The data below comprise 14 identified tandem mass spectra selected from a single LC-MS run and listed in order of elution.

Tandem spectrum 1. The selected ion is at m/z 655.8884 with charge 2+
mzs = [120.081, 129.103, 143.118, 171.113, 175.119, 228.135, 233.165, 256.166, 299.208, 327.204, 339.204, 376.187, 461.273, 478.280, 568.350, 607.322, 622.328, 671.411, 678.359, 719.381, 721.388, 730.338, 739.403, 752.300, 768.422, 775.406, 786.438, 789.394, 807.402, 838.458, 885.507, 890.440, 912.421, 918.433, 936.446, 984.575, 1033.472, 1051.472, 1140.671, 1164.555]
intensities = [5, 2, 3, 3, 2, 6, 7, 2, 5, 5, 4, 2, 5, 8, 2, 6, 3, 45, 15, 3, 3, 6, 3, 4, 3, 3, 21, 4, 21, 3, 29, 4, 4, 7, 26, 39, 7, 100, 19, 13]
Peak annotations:
129.10,y1-H2O+
143.12,a2+
171.11,b2+
228.14,b3+
256.17,internal VGV
299.21,a4+
327.20,b4+
339.20,internal PIQ
461.27,y4+
671.41,y6+
768.42,y7-H2O+
786.44,y7+
885.51,y8+
984.58,y9+
1140.67,y11+
Proposed sequence: AVGVVVDPIQSVK
Confidence: 99%
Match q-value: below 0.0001
Species: Toxoplasma gondii

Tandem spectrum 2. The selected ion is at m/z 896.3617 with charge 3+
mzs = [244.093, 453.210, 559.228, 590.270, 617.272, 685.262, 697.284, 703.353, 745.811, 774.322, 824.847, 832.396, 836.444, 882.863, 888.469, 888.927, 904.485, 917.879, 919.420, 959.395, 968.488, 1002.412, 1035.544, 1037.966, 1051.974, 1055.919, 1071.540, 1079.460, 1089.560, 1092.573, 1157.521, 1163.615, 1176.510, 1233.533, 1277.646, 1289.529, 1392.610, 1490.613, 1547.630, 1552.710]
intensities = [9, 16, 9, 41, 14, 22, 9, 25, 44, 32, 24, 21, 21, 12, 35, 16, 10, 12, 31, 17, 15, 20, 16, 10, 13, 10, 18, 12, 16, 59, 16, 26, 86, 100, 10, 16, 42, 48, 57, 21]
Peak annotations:
244.09,b2+
453.21,y3+
559.23,b4-H2O+
590.27,y4+
617.27,y10++
697.28,y11++
703.35,y5+
745.81,y12++
774.32,y13++
824.85,y14++
832.40,y6+
917.88,y16++
919.42,y7+
1055.92,y18++
1079.46,y8+
1176.51,y9+
1233.53,y10+
1490.61,y12+
1547.63,y13+
Proposed sequence: ENFWEM[Oxidation]ADTGPC[Carbamidomethyl]GPC[Carbamidomethyl]SEIHYDR
Confidence: 99%
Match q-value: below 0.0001

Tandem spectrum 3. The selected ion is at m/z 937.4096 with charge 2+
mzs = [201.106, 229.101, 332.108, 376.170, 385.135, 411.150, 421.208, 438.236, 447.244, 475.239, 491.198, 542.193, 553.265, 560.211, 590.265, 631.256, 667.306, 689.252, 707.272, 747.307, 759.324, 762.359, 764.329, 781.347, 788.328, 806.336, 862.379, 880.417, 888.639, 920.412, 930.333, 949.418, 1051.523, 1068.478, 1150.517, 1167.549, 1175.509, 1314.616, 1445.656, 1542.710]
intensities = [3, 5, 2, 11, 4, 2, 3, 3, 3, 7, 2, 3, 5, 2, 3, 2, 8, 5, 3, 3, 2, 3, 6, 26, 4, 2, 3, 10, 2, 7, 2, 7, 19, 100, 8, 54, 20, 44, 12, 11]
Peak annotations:
201.11,internal PM-CO
229.10,internal PM
332.11,b3+
376.17,internal PMF
411.15,b4-H2O+
421.21,y3-NH3+
438.24,y3+
475.24,internal PMFV
542.19,b5-H2O+
553.27,y4+
667.31,y5+
707.27,b6+
764.33,y6-NH3+
781.35,y6+
788.33,b7-H2O+
806.34,b7+
880.42,y7+
920.41,y8-NH3+
1068.48,y9+
1150.52,y10-NH3+
1167.55,y10+
1314.62,y11+
1445.66,y12+
1542.71,y13+
Proposed sequence: DDTPMFVMGVNNDQYK
Confidence: 99%
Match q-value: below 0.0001

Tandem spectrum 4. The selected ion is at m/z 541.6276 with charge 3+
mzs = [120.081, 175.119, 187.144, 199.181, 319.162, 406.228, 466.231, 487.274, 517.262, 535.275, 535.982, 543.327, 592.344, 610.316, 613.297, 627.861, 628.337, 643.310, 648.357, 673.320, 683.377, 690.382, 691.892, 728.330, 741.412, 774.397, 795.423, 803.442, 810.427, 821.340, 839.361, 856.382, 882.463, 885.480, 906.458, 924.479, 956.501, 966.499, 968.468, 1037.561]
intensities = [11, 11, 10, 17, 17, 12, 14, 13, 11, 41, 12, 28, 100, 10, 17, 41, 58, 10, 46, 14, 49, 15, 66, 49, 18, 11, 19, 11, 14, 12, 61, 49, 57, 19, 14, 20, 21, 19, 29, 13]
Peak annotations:
120.08,immonium F
406.23,y4+
517.26,y5-H2O+
535.28,y5+
610.32,b6-H2O+
628.34,b6+
648.36,y6+
741.41,b7+
795.42,y7+
810.43,b8-H2O+
882.46,y8+
Proposed sequence: KAEELGISFIETSAK
Confidence: 90%
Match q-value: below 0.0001
Species: Toxoplasma gondii

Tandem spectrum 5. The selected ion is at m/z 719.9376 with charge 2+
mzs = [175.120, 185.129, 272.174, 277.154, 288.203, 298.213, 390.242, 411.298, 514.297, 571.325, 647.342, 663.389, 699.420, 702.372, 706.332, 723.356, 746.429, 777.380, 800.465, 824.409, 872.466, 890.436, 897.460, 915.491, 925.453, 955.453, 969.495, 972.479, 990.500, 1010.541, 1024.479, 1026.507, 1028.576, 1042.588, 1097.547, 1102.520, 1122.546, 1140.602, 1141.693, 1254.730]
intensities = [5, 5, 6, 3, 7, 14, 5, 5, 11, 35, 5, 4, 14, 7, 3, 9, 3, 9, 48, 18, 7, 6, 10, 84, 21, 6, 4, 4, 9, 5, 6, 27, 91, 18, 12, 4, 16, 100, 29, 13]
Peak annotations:
175.12,y1+
185.13,b2+
288.20,y2+
298.21,b3+
411.30,b4+
514.30,y4+
571.33,y5+
663.39,y12++
699.42,y6+
800.47,y7+
915.49,y8+
1028.58,y9+
Proposed sequence: LAILLDTKGPEIR
Confidence: 99%
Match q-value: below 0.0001
Species: Toxoplasma gondii

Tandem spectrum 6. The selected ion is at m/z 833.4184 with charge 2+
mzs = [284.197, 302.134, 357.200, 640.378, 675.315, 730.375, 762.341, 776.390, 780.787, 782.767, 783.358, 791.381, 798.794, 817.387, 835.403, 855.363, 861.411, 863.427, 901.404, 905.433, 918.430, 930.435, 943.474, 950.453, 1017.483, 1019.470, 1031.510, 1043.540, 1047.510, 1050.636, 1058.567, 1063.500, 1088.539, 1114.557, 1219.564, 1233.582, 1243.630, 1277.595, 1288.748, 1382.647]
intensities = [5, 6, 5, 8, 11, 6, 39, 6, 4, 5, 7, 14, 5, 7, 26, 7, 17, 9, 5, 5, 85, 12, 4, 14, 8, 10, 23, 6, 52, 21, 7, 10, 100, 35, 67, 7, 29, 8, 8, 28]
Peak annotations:
284.20,b3+
675.32,y7+
762.34,y8+
861.41,y9+
901.40,y10-NH3+
918.43,y10+
1031.51,y11+
1088.54,y12+
1219.56,y13+
1382.65,y14+
Proposed sequence: GILYMGLGVSGGEEGAR
Confidence: 99%
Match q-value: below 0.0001
Species: Toxoplasma gondii
Likely also present: LASGETVAAFC[Carbamidomethyl]LTEPSSGSDAASIR, charge 3, m/z 833.07; its peaks: y8+ 776.39, y9+ 863.43, y10+ 950.45, y11+ 1047.51, y13+ 1277.60

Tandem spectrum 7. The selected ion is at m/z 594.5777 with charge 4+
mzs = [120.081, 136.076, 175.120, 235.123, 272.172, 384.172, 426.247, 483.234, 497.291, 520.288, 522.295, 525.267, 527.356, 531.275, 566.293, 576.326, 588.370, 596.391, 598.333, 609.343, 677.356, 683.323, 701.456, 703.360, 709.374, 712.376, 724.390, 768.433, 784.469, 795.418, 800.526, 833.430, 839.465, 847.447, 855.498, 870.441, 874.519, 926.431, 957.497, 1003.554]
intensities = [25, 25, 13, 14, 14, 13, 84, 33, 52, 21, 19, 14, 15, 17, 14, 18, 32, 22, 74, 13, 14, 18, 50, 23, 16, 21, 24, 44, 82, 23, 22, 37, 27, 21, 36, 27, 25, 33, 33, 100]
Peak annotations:
120.08,immonium F
175.12,y1+
426.25,y4+
497.29,y5+
598.33,y6+
703.36,b12-H2O++
712.38,b12++
768.43,y8+
795.42,b14-H2O++
839.47,y9+
Proposed sequence: EHNKEQKPVVSFIAGLTAPPGR
Confidence: 90%
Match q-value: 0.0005
Species: Toxoplasma gondii

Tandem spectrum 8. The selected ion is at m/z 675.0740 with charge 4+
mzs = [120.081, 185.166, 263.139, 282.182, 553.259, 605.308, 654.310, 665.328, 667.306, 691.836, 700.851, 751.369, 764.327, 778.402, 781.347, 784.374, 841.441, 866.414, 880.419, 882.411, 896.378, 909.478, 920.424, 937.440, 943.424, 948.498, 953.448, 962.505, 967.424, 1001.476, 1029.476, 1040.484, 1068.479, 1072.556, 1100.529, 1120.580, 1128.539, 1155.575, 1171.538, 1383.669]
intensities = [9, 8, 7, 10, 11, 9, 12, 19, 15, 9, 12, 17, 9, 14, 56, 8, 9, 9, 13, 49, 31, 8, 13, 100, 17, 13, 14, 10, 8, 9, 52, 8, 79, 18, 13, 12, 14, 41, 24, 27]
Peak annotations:
120.08,immonium F
185.17,a2+
553.26,y4+
654.31,internal PPKDDT
667.31,y5+
764.33,y6-NH3+
781.35,y6+
880.42,y7+
937.44,y8+
1068.48,y9+
1155.58,b11+
1383.67,b13+
Proposed sequence: VIMSAPPKDDTPMFVMGVNNDQYK
Confidence: 90%
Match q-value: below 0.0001

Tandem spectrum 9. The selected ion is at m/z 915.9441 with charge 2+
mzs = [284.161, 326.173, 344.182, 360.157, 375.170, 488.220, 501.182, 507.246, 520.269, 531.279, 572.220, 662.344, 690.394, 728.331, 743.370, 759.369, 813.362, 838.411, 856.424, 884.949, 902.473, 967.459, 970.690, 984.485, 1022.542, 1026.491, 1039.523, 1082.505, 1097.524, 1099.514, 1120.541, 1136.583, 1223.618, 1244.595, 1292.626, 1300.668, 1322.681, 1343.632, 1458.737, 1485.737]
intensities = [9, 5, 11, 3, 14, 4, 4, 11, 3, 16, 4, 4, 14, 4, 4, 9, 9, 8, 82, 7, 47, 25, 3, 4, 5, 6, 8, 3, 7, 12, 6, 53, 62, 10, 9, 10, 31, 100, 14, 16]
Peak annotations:
360.16,internal PFD
375.17,b3+
531.28,y5+
759.37,y7+
838.41,y8-H2O+
856.42,y8+
967.46,y9-NH3+
984.49,y9+
1099.51,y10+
1343.63,y12+
Proposed sequence: TLC[Carbamidomethyl]IPFDQPPMPEGTK
Confidence: 90%
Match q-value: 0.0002

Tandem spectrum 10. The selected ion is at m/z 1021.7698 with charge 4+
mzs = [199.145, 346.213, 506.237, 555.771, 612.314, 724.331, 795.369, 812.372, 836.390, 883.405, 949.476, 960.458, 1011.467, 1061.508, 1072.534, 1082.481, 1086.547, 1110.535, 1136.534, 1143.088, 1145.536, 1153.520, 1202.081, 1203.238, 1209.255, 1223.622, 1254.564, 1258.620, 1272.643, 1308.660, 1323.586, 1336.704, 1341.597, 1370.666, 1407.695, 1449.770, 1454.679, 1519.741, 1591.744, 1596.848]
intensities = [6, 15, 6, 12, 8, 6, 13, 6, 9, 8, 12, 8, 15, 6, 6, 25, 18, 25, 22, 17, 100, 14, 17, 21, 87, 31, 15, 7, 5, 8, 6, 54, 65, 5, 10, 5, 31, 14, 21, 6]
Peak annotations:
199.15,b2+
346.21,b3+
724.33,y7+
795.37,y8+
960.46,y19++
1082.48,y11+
1136.53,y23-H2O++
1145.54,y23++
1153.52,y12+
1202.08,y24++
1209.26,y35+++
1254.56,y13+
1258.62,y25++
1323.59,y14-H2O+
1341.60,y14+
1407.70,y28++
1454.68,y15+
1519.74,y30++
1591.74,y16+
Proposed sequence: VVFLPNYNVSHAQVIIPASDLSQHISTAGTEASGTSNMK
Confidence: 90%
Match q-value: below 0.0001
Species: Toxoplasma gondii

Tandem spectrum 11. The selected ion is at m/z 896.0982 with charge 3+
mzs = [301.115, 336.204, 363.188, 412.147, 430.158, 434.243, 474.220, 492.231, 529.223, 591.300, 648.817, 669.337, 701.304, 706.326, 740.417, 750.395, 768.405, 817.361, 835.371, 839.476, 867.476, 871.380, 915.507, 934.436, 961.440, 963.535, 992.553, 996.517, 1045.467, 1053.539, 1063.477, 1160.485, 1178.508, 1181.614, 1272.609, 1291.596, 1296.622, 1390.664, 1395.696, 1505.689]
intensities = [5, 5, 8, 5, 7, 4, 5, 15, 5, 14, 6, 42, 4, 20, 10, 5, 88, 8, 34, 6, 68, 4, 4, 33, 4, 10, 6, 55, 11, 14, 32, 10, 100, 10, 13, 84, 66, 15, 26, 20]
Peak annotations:
301.12,internal GQD
336.20,b3+
363.19,y3+
430.16,internal EGQD
434.24,b8++
474.22,y4-H2O+
492.23,y4+
591.30,y5+
648.82,b12++
669.34,b6+
706.33,y6+
750.40,b7-H2O+
768.41,b7+
835.37,y7+
839.48,a8+
867.48,b8+
934.44,y8+
996.52,b9+
1045.47,y9-H2O+
1053.54,b10+
1063.48,y9+
1178.51,y10+
1291.60,y11+
1296.62,b12+
1390.66,y12+
1395.70,b13+
1505.69,y13+
Proposed sequence: HVVFGEVVEGQDVLDEVEDVETDK
Confidence: 99%
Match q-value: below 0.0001

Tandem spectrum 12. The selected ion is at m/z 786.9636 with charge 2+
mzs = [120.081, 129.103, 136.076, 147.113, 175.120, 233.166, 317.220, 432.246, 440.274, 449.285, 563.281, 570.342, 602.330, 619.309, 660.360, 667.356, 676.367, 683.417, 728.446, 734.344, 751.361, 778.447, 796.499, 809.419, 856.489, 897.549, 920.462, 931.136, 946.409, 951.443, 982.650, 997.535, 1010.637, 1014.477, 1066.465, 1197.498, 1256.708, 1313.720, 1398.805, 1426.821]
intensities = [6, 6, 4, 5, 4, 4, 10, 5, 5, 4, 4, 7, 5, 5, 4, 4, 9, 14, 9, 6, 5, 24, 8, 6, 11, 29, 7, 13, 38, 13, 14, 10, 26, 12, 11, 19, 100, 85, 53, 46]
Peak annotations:
129.10,y1-H2O+
147.11,y1+
317.22,y3+
432.25,y4+
440.27,b8-H2O++
449.29,b8++
563.28,y5+
570.34,b5+
676.37,y6+
683.42,b6+
778.45,precursor-NH3++
796.50,b7+
897.55,b8+
1010.64,b9+
1256.71,b11+
1313.72,b12+
1398.81,y13-H2O+
1426.82,b13+
Proposed sequence: RVVSQLLTLMDGLK
Confidence: 99%
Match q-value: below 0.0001

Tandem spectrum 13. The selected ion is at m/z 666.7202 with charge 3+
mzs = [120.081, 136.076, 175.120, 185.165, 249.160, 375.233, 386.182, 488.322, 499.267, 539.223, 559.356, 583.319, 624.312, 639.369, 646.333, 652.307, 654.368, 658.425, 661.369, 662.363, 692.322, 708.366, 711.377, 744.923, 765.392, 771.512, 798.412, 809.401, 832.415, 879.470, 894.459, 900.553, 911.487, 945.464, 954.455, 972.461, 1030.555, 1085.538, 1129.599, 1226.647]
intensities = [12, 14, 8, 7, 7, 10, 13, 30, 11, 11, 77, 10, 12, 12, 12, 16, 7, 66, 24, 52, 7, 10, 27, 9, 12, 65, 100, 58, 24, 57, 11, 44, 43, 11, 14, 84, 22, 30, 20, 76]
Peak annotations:
120.08,immonium F
175.12,y1+
375.23,y3+
488.32,y4+
559.36,y5+
658.43,y6+
662.36,b12-NH3++
771.51,y7+
900.55,y8+
Proposed sequence: GKLPIVNDNFELVALISR
Confidence: 90%
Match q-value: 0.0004
Species: Toxoplasma gondii

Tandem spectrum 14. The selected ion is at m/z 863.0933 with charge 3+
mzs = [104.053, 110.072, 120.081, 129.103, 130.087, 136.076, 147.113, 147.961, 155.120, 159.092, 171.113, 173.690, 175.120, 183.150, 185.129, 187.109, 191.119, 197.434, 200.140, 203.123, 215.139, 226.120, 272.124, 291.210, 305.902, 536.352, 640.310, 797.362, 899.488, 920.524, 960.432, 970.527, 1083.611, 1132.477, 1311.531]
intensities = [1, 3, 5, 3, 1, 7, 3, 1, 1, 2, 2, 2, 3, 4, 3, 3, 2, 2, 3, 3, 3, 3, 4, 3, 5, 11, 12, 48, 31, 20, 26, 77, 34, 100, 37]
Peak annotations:
104.05,immonium M
110.07,immonium H
129.10,y1-H2O+
130.09,y1-NH3+
136.08,immonium Y
147.11,y1+
171.11,internal GI
185.13,internal IA
272.12,internal AEA
797.36,b7+
899.49,y7+
960.43,b8+
970.53,y8+
1083.61,y9+
1132.48,b10+
Proposed sequence: M[Oxidation]VHNGIEYGDMQLIAEAYYLLK
Confidence: 90%
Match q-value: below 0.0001
Species: Toxoplasma gondii

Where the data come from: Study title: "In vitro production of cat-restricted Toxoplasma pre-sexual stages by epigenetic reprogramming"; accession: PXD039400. The study covers Homo sapiens and Toxoplasma gondii RH. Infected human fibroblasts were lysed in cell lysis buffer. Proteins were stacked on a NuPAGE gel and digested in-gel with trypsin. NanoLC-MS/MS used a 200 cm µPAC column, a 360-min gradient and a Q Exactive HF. Experimental condition: strain: RH AP2XII-1 mAID / AP2XI-2 mAID; material: infected human foreskin fibroblast cells; genotype: AP2XII-1 and AP2XI-2 conditional double knockdown (auxin-inducible degron); treatment: indole-3-acetic acid (AP2 depletion); time: 48 h; medium: DMEM with 10% fetal bovine serum. The protease used was trypsin. The data come from Q Exactive HF.